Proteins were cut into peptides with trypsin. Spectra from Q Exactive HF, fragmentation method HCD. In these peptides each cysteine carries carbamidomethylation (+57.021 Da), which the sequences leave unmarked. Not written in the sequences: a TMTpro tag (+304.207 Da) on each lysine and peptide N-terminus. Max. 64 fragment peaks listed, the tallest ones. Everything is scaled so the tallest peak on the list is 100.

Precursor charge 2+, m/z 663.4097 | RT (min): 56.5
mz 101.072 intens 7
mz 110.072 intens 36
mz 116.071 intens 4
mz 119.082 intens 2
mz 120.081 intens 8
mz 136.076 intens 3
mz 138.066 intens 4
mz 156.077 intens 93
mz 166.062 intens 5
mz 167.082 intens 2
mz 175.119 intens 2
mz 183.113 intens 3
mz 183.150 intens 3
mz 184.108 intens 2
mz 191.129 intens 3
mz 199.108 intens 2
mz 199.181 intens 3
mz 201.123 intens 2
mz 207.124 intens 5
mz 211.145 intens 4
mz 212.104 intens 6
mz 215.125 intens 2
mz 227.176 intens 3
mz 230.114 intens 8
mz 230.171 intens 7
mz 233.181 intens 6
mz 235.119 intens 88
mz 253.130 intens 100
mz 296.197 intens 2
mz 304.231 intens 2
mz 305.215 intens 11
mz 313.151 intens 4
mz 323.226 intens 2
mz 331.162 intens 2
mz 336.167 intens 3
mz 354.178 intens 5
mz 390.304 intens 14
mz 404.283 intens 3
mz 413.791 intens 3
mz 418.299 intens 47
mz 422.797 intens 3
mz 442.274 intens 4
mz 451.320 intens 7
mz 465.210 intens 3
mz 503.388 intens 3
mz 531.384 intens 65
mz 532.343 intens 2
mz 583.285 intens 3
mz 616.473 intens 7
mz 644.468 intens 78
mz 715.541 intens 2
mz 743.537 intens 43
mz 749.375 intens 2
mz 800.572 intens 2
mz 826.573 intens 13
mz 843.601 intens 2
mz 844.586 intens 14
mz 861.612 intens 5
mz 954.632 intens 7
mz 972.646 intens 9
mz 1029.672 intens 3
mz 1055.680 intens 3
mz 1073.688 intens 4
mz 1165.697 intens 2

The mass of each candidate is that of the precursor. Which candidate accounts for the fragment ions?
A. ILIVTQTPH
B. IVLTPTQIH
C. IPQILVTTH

A. Matches (b and y ions) = 11 for A, 2 for B and 2 for C.

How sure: high
Identified fragments: {"immonium Q": 101.07, "immonium H": 110.07, "y1-18": 138.07, "y1": 156.08, "internal-VT-18": 183.11, "internal-TP": 199.11, "internal-LI-28": 199.18, "internal-VT": 201.12, "internal-TQ-18": 212.10, "internal-LI": 227.18, "internal-TQ": 230.11, "y2-18": 235.12, "y2": 253.13, "intact tag": 305.22, "internal-TQT-18": 313.15, "internal-TQT": 331.16, "y3-18": 336.17, "y3": 354.18, "a1": 390.30, "b1": 418.30, "y4-17": 465.21, "a2": 503.39, "b2": 531.38, "y5": 583.29, "a3": 616.47, "b3": 644.47, "a4": 715.54, "b4": 743.54, "b5-18": 826.57, "b5": 844.59, "b6-18": 954.63, "b6": 972.65, "b7-18": 1055.68, "b7": 1073.69}